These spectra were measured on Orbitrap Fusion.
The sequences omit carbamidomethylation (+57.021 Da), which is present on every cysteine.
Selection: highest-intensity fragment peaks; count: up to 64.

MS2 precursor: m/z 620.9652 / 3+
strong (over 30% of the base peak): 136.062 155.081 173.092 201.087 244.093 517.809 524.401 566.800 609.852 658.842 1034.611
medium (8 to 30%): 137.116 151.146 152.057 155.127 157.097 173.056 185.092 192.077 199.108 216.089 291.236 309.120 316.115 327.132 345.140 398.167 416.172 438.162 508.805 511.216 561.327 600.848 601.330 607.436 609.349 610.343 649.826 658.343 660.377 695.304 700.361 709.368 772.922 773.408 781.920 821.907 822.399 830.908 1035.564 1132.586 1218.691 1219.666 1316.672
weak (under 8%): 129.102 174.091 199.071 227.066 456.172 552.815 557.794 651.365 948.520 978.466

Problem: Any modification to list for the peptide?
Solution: Yes, phosphorylation on T13, a heavy SILAC label on K15, a heavy SILAC label on K16 and a heavy SILAC label on K17.

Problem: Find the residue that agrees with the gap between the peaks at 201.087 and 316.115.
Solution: The gap comes to 115.028. The residue that fits is aspartate (D), residue mass 115.027.

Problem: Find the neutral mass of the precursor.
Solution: That works out to 1859.874 Da: (m/z − 1.00728) × 3.

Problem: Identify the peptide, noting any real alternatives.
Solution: AEDGATPSPSNET(+79.97)PK(+8.01)K(+8.01)K(+8.01)
Confidence: high

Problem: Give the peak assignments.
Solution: 137.116 (y1-H2O) | 155.127 (y1) | 157.097 (int(PS-CO)) | 173.056 (int(DG)) | 173.092 (a2) | 185.092 (int(PS)) | 199.108 (int(TP)) | 201.087 (b2) | 244.093 (int(NE)) | 291.236 (y2) | 316.115 (b3) | 345.140 (int(DGAT)) | 517.809 (y9-H3PO4++) | 524.401 (y4) | 557.794 (y9-H2O++) | 561.327 (y10-H3PO4++) | 566.800 (y9++) | 607.436 (y5-H3PO4) | 609.852 (y11-H3PO4++) | 649.826 (y11-H2O++) | 658.842 (y11++) | 660.377 (y12-H3PO4++) | 700.361 (y12-H2O++) | 709.368 (y12++) | 773.408 (y14++) | 781.920 (y15-H3PO4++) | 821.907 (y15-H2O++) | 822.399 (y15-NH3++) | 830.908 (y15++) | 948.520 (y7) | 1034.611 (y9-H3PO4) | 1132.586 (y9) | 1218.691 (y11-H3PO4) | 1316.672 (y11)